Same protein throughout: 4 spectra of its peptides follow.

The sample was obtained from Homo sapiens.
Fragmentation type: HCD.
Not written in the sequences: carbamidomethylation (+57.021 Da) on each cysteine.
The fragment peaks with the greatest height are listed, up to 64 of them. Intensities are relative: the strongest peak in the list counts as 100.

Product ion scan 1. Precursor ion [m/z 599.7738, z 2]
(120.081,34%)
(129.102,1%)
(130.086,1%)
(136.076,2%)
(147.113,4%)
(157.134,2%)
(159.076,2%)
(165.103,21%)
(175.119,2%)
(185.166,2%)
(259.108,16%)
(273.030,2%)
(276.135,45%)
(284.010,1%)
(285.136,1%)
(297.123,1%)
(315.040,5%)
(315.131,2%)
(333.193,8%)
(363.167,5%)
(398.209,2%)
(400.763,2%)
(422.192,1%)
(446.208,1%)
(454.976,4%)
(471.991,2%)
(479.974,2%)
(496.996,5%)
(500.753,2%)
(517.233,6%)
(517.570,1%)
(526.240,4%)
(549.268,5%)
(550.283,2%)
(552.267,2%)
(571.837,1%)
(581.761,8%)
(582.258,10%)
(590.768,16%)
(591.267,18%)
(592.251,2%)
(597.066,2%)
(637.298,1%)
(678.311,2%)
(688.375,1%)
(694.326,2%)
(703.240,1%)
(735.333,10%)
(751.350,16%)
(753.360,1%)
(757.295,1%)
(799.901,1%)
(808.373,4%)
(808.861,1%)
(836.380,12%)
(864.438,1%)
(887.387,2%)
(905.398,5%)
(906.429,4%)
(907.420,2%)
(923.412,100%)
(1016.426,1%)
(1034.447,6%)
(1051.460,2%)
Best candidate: FQSTGESEWK (99%)
Peak assignments: imm. F (120.081); y1-H2O (129.102); y1-NH3 (130.086); y1 (147.113); internal-TG (159.076); b2-NH3 (259.108); b2 (276.135); y2 (333.193); b3 (363.167); b4-H2O (446.208); y9-H2O^2+ (517.233); y9^2+ (526.240); y4 (549.268); precursor-H2O^2+ (590.768); precursor-H2O^2+ 13C (591.267); y5 (678.311); y6 (735.333); y7 (836.380); y8-H2O (905.398); y8 (923.412); y9-NH3 (1034.447)

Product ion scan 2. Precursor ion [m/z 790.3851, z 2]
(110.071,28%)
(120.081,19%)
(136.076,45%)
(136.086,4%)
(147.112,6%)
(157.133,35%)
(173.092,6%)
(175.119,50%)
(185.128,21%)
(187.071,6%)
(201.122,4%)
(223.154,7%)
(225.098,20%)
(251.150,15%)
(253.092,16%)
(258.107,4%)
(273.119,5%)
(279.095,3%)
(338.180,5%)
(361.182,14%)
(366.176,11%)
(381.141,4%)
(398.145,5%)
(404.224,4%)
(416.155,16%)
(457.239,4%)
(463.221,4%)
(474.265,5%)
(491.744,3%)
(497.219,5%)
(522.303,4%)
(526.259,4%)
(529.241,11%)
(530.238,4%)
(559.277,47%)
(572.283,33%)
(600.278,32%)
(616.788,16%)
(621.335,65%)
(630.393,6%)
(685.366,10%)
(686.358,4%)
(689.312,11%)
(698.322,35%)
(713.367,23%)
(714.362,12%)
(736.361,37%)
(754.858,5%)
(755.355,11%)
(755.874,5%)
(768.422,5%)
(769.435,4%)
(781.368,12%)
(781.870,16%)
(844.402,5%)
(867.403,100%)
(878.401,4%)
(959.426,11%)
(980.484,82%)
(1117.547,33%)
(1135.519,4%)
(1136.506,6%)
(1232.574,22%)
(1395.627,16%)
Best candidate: ALYDHLMDFLADR (99%)
Peak assignments: imm. H (110.071); imm. F (120.081); imm. Y (136.076); a2 (157.133); y1 (175.119); b2 (185.128); internal-AD (187.071); internal-HL-CO (223.154); internal-DH-CO (225.098); internal-HL (251.150); internal-DH (253.092); y2-NH3 (273.119); internal-YD (279.095); y3 (361.182); internal-DHL (366.176); internal-YDH (416.155); y4-NH3 (457.239); b4 (463.221); y4 (474.265); internal-DHLM (497.219); internal-LYDH (529.241); y9^2+ (559.277); a5 (572.283); b5 (600.278); y10^2+ (616.788); y5 (621.335); a6 (685.366); y11-H2O^2+ (689.312); y11^2+ (698.322); b6 (713.367); y6 (736.361); y12^2+ (754.858); precursor-NH3^2+ (781.870); b7 (844.402); y7 (867.403); b8 (959.426); y8 (980.484); y9 (1117.547); y10 (1232.574); y11 (1395.627)

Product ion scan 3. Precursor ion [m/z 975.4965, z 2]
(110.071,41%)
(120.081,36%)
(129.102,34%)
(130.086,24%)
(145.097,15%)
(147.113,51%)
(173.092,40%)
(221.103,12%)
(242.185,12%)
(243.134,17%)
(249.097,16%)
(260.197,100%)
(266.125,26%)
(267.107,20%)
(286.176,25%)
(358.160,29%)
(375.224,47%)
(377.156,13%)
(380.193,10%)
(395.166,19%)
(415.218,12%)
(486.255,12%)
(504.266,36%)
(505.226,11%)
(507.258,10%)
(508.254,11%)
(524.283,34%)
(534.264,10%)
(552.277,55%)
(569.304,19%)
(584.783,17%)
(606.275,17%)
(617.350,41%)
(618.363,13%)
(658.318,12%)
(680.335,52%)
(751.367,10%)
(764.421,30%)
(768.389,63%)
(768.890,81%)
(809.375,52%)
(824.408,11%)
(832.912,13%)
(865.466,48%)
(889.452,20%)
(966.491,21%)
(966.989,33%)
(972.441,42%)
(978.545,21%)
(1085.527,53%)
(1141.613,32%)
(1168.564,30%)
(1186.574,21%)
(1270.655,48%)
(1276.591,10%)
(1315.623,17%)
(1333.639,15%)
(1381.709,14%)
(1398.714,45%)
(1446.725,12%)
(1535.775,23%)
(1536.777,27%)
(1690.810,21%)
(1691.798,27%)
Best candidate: TALEHQEYITFLEDLK (99%)
Peak assignments: imm. H (110.071); imm. F (120.081); y1-H2O (129.102); y1-NH3 (130.086); a2 (145.097); y1 (147.113); b2 (173.092); y2-H2O (242.185); internal-LE (243.134); internal-EH-H2O (249.097); y2 (260.197); internal-HQ (266.125); internal-EH (267.107); b3 (286.176); internal-LED (358.160); y3 (375.224); internal-EHQ-H2O (377.156); internal-LEH (380.193); internal-EHQ (395.166); b4 (415.218); y4-H2O (486.255); y4 (504.266); internal-FLED (505.226); internal-LEHQ (508.254); a5 (524.283); b5-H2O (534.264); b5 (552.277); b10-H2O^2+ (584.783); y5 (617.350); b11-H2O^2+ (658.318); b6 (680.335); y6 (764.421); y12^2+ (768.389); y12^2+ 13C (768.890); b7 (809.375); y13^2+ (832.912); y7 (865.466); y14^2+ (889.452); precursor-H2O^2+ (966.491); precursor-NH3^2+ (966.989); b8 (972.441); y8 (978.545); b9 (1085.527); y9 (1141.613); b10-H2O (1168.564); b10 (1186.574); y10 (1270.655); b11-H2O (1315.623); b11 (1333.639); y11 (1398.714); b12 (1446.725); y12 (1535.775); y12 13C (1536.777)

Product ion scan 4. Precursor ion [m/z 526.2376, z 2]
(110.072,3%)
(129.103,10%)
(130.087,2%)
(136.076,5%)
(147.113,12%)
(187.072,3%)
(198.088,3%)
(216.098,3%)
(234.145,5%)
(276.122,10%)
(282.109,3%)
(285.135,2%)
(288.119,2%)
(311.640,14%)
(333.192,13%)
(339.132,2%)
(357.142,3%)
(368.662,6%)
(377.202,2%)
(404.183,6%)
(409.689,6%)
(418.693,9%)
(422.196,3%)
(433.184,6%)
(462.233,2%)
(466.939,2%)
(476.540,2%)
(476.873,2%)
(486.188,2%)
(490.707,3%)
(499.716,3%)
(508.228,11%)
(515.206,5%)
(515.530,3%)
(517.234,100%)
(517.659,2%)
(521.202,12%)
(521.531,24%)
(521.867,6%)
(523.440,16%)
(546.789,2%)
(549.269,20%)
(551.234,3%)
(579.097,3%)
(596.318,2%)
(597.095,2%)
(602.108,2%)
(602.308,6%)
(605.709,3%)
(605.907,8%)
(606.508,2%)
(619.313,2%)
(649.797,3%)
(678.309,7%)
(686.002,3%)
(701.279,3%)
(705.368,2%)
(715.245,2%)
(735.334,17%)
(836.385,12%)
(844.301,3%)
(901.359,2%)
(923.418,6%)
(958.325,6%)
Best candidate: QSTGESEWK (99%)
Peak assignments: y1-H2O (129.103); y1-NH3 (130.087); y1 (147.113); internal-GE (187.072); b2-H2O (198.088); b2 (216.098); internal-TGE (288.119); y2 (333.192); b4-NH3 (357.142); y7-H2O^2+ (409.689); y7^2+ (418.693); y3 (462.233); b5-NH3 (486.188); precursor-H2O^2+ (517.234); y4 (549.269); y5 (678.309); b7-H2O (701.279); y6 (735.334); y7 (836.385); y8 (923.418)

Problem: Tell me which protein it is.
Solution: Complement component 1 Q subcomponent-binding protein, mitochondrial (C1QBP, Q07021).

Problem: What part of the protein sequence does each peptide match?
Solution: FQSTGESEWK (211-220), QSTGESEWK (212-220), ALYDHLMDFLADR (234-246), TALEHQEYITFLEDLK (261-276).

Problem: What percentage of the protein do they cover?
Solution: Out of 282 residues, 39; that is 14%.